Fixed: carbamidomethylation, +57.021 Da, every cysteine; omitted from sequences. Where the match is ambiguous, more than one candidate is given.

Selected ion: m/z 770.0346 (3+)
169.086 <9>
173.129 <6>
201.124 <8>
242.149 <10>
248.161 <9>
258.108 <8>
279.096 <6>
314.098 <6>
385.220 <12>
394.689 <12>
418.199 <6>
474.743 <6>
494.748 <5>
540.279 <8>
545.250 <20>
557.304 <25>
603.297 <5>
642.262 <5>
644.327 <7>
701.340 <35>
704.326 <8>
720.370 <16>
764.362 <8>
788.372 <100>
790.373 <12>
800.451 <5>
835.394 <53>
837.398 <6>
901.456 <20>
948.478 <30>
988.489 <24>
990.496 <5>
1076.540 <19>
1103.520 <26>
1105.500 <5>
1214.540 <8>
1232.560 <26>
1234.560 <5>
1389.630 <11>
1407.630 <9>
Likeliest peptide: KSQNVYDLQEDSISGVCHTK
Probability correct: 0.99
Runners-up: n/a
PTMs: only the fixed ones
Monoisotopic mass: 2307.0801 Da
Share of listed intensity explained: 89%
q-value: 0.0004
Neutral mass: 2307.082 Da
Stretches of unproven order: K1-V5, G15-V16, T19-K20
Ions assigned:
  173.129 internal-SI-CO
  201.124 internal-SI
  242.149 internal-LQ
  248.161 y2
  258.108 internal-QE
  279.096 internal-YD
  385.220 y3
  394.689 y7^2
  418.199 b7^2
  474.743 b8^2
  494.748 y9^2
  540.279 b5-NH3
  545.250 y4
  557.304 b5
  603.297 b10^2
  701.340 y6
  704.326 b12^2
  720.370 b6
  764.362 prec-NH3^3
  788.372 y7
  835.394 b7
  901.456 y8
  948.478 b8
  988.489 y9
  1076.540 b9
  1103.520 y10
  1214.540 y11-H2O
  1232.560 y11
  1389.630 b12-H2O
  1407.630 b12

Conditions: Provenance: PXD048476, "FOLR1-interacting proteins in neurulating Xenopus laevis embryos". The sample was taken from Xenopus laevis. Proteins were subjected to digestion with trypsin. The data come from Q Exactive.